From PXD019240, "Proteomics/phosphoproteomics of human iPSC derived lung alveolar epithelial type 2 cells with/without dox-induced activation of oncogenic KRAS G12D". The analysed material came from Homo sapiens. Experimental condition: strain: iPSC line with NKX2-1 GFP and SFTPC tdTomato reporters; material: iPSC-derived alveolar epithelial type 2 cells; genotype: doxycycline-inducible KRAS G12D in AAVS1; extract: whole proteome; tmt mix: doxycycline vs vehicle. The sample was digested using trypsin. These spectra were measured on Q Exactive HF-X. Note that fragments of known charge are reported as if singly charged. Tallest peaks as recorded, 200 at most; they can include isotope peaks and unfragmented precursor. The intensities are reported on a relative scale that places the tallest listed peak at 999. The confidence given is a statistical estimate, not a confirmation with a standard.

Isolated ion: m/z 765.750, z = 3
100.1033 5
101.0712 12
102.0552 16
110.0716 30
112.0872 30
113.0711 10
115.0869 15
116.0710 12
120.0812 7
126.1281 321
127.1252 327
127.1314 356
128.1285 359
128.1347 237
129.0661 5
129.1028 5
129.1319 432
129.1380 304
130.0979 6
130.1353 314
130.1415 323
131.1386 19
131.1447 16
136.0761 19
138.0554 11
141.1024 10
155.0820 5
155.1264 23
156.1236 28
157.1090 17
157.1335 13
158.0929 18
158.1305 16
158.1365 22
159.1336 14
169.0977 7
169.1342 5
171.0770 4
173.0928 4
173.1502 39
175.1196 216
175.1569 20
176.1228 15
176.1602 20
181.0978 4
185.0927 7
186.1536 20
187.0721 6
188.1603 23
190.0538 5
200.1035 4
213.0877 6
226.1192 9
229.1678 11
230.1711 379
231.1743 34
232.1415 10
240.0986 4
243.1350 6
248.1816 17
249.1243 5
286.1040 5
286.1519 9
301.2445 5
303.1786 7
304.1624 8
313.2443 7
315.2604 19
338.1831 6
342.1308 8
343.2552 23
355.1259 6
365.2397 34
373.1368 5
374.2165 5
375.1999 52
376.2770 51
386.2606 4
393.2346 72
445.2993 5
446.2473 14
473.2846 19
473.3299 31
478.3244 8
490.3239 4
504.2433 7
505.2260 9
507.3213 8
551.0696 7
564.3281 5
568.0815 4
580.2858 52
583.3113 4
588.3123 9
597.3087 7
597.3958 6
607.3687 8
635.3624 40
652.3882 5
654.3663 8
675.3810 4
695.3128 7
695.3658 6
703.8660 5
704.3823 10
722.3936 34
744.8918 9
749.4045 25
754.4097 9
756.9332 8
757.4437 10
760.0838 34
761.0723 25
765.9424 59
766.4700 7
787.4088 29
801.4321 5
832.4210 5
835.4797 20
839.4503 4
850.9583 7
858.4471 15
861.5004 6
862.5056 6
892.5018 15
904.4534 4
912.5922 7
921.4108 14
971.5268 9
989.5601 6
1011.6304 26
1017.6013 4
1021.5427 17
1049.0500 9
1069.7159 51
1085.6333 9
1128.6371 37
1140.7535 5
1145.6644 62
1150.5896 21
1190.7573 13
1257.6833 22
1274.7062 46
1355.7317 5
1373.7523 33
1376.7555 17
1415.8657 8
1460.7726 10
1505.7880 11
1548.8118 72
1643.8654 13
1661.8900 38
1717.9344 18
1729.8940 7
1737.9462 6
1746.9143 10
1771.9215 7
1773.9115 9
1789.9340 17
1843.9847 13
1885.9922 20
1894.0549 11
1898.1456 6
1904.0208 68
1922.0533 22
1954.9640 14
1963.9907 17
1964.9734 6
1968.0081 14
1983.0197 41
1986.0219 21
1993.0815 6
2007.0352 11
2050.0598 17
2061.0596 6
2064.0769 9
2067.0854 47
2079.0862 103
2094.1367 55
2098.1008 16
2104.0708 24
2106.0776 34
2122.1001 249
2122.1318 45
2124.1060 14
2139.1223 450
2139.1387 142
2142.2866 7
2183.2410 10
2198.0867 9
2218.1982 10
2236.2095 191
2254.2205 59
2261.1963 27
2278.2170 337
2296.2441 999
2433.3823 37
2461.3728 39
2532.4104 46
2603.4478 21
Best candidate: (tmt)-YLESLGEEQRK(tmt)EAER
Confidence in the match: 99%
Next best: none found
Mods: a TMT 6/10/11-plex tag on the N-terminus and a TMT 6/10/11-plex tag on K11
Formula: C93[13C]8H165N25[15N]2O33
Calculated monoisotopic mass: 2294.2272 Da
Matched intensity: 49%
Source protein: Nucleobindin-1 (NUCB1, Q02818)
Neutral mass: 2294.228 Da
Fragment assignments: 101.0712 Imm-Q, 102.0552 Imm-E, 112.0872 Imm-R-NH3, 126.1281 tag reporter, 127.1252 tag reporter, 127.1314 tag reporter, 128.1285 tag reporter, 128.1347 tag reporter, 129.1319 tag reporter, 129.1380 tag reporter, 130.1353 tag reporter, 130.1415 tag reporter, 131.1386 tag reporter, 131.1447 tag reporter, 136.0761 Imm-Y, 157.1090 y1-H2O, 158.0929 y1-NH3, 175.1196 y1, 176.1228 y1 13C, 230.1711 cleaved tag, 231.1743 cleaved tag 13C, 286.1519 y2-H2O, 304.1624 y2, 365.2397 a1, 375.1999 y3, 393.2346 b1, 478.3244 a2, 504.2433 y4, 564.3281 y7-H2O 2+, 607.3687 a3, 635.3624 b3, 704.3823 b4-H2O, 722.3936 b4, 760.0838 p-NH3 3+, 835.4797 b5, 861.5004 y5, 892.5018 b6, 1017.6013 y6, 1021.5427 b7, 1128.6371 y7-NH3, 1145.6644 y7, 1150.5896 b8, 1257.6833 y8-NH3, 1274.7062 y8, 1460.7726 y10, 1643.8654 y12-NH3, 1771.9215 y13-H2O, 1789.9340 y13, 1885.9922 y14-NH3, 1904.0208 b12-NH3